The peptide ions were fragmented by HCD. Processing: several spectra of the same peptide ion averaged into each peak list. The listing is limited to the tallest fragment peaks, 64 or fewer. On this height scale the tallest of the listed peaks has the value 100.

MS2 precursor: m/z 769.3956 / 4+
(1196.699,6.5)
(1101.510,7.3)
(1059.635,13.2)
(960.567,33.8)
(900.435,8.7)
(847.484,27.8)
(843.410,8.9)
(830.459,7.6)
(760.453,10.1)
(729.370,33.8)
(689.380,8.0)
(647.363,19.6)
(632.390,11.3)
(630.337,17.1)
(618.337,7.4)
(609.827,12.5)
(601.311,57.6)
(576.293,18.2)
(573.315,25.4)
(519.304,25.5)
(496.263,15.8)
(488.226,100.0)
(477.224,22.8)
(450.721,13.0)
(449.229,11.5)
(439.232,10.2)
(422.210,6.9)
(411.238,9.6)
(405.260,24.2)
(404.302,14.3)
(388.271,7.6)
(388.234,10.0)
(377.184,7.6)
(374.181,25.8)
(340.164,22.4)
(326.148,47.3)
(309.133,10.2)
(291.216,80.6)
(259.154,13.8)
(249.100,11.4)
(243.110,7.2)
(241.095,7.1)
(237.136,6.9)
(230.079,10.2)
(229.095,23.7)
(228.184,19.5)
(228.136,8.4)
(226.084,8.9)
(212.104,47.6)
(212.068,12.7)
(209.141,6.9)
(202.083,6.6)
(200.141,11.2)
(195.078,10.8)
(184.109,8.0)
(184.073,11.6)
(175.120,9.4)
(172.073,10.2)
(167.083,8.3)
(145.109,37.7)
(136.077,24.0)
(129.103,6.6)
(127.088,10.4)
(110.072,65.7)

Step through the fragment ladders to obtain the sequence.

Neutral precursor mass: 3073.553 Da, from m/z 769.3956 at charge 4+.

The y series is read from the C-terminus and starts from water plus a proton (19.018):
y1 291.216: +272.198 = K(+144.10)
y2 405.260: +114.044 = N
y3 519.304: +114.044 = N
y4 647.363: +128.059 = Q
y5 760.453: +113.090 = L/I
y6 847.484: +87.031 = S
y7 960.567: +113.083 = L/I
y8 1059.635: +99.068 = V
y9 1196.699: +137.064 = H
From the final y ion to the full peptide (MH+): 1877.86 = an unresolved gap

b ions in order from the N-terminus, measured from a proton (1.007):
b1 259.154: +258.147 = N with the terminal +144.10
b2 374.181: +115.027 = D
b3 488.226: +114.045 = N
b4 601.311: +113.085 = L/I
b5 729.370: +128.059 = Q
b6 843.410: +114.040 = N
b7 900.435: +57.025 = G
b9 1101.510: +201.075 = possibly N + S

The complement of y 1196.699 lies 777.36 from b 1101.510: an unresolved gap

Combined: (itraq4)-NDNLQNG[201.075 Da][777.36 Da]HVLSLQNNK(itraq4). These steps give only the mass of each gap. L = Leu or Ile.

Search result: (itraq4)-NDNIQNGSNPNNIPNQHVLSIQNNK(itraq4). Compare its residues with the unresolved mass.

201.075: SN, 201.075 by calculation
777.36: PNNIPNQ, 777.377 by calculation
Its calculated mass is 3073.553 Da, and the precursor gives 3073.553.

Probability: 99%
Ion assignments:
y1: 291.216
y2: 405.260
y3: 519.304
y4: 647.363
y5: 760.453
y6: 847.484
y7: 960.567
y8: 1059.635
y9: 1196.699
b1: 259.154
b2: 374.181
b3: 488.226
b4: 601.311
b5: 729.370
b6: 843.410
b7: 900.435
b9: 1101.510
y2-NH3: 388.234
y4-NH3: 630.337
y6-NH3: 830.459
a4: 573.315
int. NG: 172.073
int. SN-H2O: 184.073
int. NP-CO: 184.109
int. NI-CO: 200.141
int. SN: 202.083
int. HV-CO: 209.141
int. NP: 212.104
int. NI: 228.136
int. NN: 229.095
int. DN: 230.079
int. HV: 237.136
int. QN: 243.110
int. NPN: 326.148
int. PNQ: 340.164
int. PNNI: 439.232
int. PNQH: 477.224
int. PNQHV: 576.293
int. PNQHVL: 689.380
H immonium: 110.072
whole tag: 145.109